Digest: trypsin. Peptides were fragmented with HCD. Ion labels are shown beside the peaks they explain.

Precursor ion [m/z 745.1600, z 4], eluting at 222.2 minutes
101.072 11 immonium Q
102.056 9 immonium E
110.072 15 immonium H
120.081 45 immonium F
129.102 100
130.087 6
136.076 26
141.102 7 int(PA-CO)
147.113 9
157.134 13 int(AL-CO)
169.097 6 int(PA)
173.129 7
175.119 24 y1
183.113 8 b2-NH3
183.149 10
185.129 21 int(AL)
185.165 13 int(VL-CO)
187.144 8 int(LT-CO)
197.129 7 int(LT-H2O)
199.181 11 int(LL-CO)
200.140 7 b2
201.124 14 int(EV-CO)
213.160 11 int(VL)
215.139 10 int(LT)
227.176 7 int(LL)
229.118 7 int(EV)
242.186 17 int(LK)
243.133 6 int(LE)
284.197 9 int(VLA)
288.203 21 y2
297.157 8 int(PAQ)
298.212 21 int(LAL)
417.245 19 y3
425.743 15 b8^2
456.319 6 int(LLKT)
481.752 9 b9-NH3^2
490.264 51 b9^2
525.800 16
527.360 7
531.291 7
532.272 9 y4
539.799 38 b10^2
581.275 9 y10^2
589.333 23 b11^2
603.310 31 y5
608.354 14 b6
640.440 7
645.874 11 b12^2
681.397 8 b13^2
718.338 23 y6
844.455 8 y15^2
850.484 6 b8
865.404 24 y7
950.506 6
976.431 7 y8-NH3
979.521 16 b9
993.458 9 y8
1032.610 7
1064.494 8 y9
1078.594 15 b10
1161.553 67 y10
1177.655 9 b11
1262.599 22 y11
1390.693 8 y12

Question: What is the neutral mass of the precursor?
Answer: The value is 2976.611 Da, the product of (m/z − 1.00728) and 4.

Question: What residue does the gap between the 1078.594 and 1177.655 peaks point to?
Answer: Here the gap is 99.061, a match for valine (V) with its residue mass of 99.068.

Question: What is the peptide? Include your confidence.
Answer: KALTGHLEEVVLALLKTPAQFDADELR
P(correct): 0.90

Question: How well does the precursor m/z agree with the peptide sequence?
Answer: -5.9 ppm, based on a calculated m/z of 745.1644.